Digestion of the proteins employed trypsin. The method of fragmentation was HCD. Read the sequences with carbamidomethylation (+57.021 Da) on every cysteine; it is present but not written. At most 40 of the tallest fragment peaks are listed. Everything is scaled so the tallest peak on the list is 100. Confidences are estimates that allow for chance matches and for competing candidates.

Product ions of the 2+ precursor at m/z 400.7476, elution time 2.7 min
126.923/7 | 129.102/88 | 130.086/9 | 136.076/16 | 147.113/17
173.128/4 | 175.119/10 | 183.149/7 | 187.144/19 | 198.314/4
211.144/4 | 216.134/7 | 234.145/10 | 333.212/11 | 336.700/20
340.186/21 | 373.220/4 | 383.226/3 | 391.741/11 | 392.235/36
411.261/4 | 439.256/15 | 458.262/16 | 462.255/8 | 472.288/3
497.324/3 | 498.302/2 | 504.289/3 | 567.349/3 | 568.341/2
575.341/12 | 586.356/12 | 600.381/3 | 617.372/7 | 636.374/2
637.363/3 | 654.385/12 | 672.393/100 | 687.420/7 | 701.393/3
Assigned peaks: y1 (147.113) | y2 (234.145) | y3 (333.212) | y4 (462.255) | y5 (575.341) | y6 (672.393) | y6^2+ (336.700) | b5 (567.349) | b6 (654.385) | y1-18 (129.102) | y1-17 (130.086) | y2-18 (216.134) | b6-18 (636.374) | precursor-18^2+ (391.741) | precursor-17^2+ (392.235) | internal-PL-28 (183.149) | internal-PL (211.144) | internal-PLE (340.186) | internal-PLEV (439.256)
Match: KPLEVSK
Confidence: very high
Formula: C36H65N9O11
Cleavages seen: 6 of 6
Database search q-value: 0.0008
Precursor neutral mass: 799.481 Da
Residues the ladder does not order: none